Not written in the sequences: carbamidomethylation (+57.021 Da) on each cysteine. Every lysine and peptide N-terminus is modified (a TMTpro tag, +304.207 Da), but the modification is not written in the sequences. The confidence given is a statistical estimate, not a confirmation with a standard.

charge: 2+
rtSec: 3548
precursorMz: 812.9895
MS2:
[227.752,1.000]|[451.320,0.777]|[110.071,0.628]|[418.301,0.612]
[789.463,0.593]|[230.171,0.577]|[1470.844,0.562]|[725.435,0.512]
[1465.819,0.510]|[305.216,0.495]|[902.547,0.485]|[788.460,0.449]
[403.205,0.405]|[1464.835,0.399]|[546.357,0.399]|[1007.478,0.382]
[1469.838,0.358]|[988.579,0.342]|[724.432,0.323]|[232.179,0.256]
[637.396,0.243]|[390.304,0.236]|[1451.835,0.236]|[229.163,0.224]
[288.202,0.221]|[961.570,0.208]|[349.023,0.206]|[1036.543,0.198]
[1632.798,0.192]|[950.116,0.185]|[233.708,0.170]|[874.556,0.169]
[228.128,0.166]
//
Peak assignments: 451.320 = y1+; 418.301 = b1+; 305.216 = whole tag; 788.460 = b4+; 546.357 = b2+; 988.579 = b6+; 724.432 = y3+; 637.396 = y2+; 390.304 = a1+
Peptide: LQQNISWK [99%]
Chemical formula: C62[13C]14H123N15[15N]4O19
Error: +3.1 ppm
Explained intensity: 30%
Bond coverage: 6 of 7
Protein: HEAT repeat-containing protein 1 (HEATR1, Q9H583)
Residues: 1627-1634
Protein's organism: Homo sapiens
Order not fixed by the main ion series: Q3-N4

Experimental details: The sample material stems from Homo sapiens. The digesting enzyme was trypsin. For these spectra the fragmentation method was HCD.